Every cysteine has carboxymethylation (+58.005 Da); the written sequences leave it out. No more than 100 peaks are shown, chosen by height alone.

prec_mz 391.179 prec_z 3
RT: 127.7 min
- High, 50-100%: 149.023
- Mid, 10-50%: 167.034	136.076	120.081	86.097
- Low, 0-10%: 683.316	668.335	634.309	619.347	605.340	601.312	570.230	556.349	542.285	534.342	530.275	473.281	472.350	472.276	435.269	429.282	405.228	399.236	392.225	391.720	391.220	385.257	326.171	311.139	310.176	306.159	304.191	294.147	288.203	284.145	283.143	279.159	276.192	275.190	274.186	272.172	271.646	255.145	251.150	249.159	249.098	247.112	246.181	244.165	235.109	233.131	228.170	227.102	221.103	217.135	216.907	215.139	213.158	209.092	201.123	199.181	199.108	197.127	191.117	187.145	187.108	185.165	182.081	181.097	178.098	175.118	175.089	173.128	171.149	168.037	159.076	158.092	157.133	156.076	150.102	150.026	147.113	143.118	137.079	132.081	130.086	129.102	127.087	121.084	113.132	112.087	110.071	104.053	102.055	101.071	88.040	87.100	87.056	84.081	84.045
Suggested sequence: EPECIHVMR
Confidence: probable
Explained intensity: 14%
Order not shown by the fragments: E1-P2, E3-I5
Ions assigned: y1 = 175.118, y2 = 306.159, y3 = 405.228, y4 = 542.285, y4 2+ = 271.646, b2 = 227.102, y1-NH3 = 158.092, b2-H2O = 209.092, a1 = 102.055, a2 = 199.108, E-H2O immonium = 84.045, L/I immonium = 86.097, M immonium = 104.053, H immonium = 110.071, R-NH3 immonium = 112.087, L/I immonium isotope = 87.100

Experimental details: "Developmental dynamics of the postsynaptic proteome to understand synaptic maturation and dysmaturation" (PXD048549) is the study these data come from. Species in the dataset: Callithrix jacchus and Mus musculus. Conditions of this sample: health: normal; time: adult; extract: postsynaptic density fraction. Digest: trypsin. Spectra from Q Exactive HF-X, fragmentation method HCD.